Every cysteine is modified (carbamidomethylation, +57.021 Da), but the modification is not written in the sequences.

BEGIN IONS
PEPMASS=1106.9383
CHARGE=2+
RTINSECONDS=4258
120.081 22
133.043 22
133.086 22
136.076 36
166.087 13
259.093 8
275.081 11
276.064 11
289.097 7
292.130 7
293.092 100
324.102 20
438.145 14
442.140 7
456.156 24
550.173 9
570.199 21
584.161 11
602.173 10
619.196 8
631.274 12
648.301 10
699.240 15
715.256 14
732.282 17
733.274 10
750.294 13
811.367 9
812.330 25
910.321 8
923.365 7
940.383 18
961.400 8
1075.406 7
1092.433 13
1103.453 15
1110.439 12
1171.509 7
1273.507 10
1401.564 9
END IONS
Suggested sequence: QCCTSICSLYQLENYCN
Confidence: 99%
Formula: C89H137N25O33S4
Mass error: -3.3 ppm
Bond coverage: 11 of 16
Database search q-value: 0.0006
Protein: Insulin (INS, P01308)
Location: 94-110
Observed mass: 2211.862 Da
Residues the ladder does not order: Q1-C2, C3-T4, S5-I6, S8-L9, C16-N17
Peak annotations: [(293.092, "y2"), (456.156, "y3"), (570.199, "y4"), (699.240, "y5"), (812.330, "y6"), (940.383, "y7"), (1103.453, "y8"), (289.097, "b2"), (550.173, "b4"), (750.294, "b6"), (910.321, "b7"), (1110.439, "b9"), (1273.507, "b10"), (1401.564, "b11"), (275.081, "y2-H2O"), (276.064, "y2-NH3"), (438.145, "y3-H2O"), (923.365, "y7-NH3"), (619.196, "b5-H2O"), (732.282, "b6-H2O"), (733.274, "b6-NH3"), (1092.433, "b9-H2O"), (292.130, "int. YQ"), (324.102, "int. YC"), (133.043, "immonium C(cam)"), (136.076, "immonium Y")]

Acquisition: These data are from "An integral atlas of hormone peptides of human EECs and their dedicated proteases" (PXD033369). The sample material stems from Homo sapiens. No enzymatic digestion preceded the measurement of these peptides. The mass spectrometer used for acquisition was Orbitrap Exploris 480.